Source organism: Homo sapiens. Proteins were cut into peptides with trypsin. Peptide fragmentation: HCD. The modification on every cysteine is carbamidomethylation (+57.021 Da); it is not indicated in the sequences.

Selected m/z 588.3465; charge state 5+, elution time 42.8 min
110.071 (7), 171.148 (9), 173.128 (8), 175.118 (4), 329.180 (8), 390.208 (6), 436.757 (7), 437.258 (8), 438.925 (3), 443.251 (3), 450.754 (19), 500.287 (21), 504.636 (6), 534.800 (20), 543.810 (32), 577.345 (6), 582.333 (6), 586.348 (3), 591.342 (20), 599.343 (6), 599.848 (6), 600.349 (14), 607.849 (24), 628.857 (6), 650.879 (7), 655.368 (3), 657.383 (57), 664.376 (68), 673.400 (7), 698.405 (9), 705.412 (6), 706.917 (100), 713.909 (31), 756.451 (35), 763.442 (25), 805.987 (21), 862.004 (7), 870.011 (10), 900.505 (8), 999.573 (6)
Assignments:
y1 +R: 175.118
y3 +QS: 390.208
y6 +GIL: 673.400
y10^2+: 607.849
y11^2+ +V: 657.383
y12^2+ +V: 706.917
y13^2+ +V: 756.451
y13^3+: 504.636
y14^2+ +V: 805.987
y15^2+ +Q: 870.011
b7: 763.442
b8 +H: 900.505
b8^2+: 450.754
b9 +V: 999.573
b9^2+: 500.287
b11^2+ +SI: 600.349
b12^2+ +Q: 664.376
b12^3+: 443.251
b13^2+ +V: 713.909
y5-NH3: 599.343
y12-NH3^2+: 698.405
b10-H2O^2+: 534.800
b11-H2O^2+: 591.342
b12-H2O^2+: 655.368
SIQ internal: 329.180
Imm-H: 110.071
Best hit: APIRLPDHVSIQVVVVQKREGILQSR
Certainty: very high
Mods: none
Formula: C130H225N41O36
Taxon: Homo sapiens